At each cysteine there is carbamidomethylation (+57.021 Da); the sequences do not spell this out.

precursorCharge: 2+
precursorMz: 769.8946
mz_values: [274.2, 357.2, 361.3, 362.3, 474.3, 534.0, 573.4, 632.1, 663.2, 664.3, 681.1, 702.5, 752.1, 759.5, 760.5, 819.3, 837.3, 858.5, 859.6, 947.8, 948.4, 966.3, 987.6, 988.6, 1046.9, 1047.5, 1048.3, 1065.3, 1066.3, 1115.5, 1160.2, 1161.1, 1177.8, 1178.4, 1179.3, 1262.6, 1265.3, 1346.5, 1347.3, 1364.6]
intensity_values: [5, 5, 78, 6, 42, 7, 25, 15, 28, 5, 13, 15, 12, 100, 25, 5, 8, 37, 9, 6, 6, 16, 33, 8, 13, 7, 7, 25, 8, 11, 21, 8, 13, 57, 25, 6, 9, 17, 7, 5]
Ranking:
  EFFQEVGEVISVR - near certain
Theoretical neutral mass: 1537.7777 Da | Error: -2.0 ppm | Matched intensity: 74% | Backbone bonds with an ion: 11 of 12 | Protein match: Nucleolin 1 (Os08g0192900, Q6Z1C0) | Location: 329-341 | Taxon: Oryza sativa | Precursor neutral mass: 1537.775 Da | Residues whose order the peaks leave open: E1-F2
Annotation:
* 274.2 = y2
* 361.3 = y3
* 474.3 = y4
* 573.4 = y5
* 702.5 = y6
* 759.5 = y7
* 858.5 = y8
* 987.6 = y9
* 1115.5 = y10
* 1262.6 = y11
* 632.1 = y11 2+
* 837.3 = b7
* 1178.4 = b10
* 1364.6 = b12
* 663.2 = b5-H2O
* 819.3 = b7-H2O
* 948.4 = b8-H2O
* 1047.5 = b9-H2O
* 362.3 = y3 iso1
* 760.5 = y7 iso1
* 859.6 = y8 iso1
* 988.6 = y9 iso1
* 1179.3 = b10 iso1

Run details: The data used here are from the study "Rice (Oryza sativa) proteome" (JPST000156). Taxonomy: Oryza sativa. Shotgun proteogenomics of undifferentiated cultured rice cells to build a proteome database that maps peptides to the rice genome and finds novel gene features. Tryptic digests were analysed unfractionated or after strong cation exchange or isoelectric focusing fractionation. Recorded for this sample: material: undifferentiated cultured cells; extract: tryptic digest; fraction: IEF fraction 1. Protein cleavage by trypsin. These spectra were measured on LTQ Orbitrap. Low-resolution MS/MS; allow 0.5 m/z on fragment masses.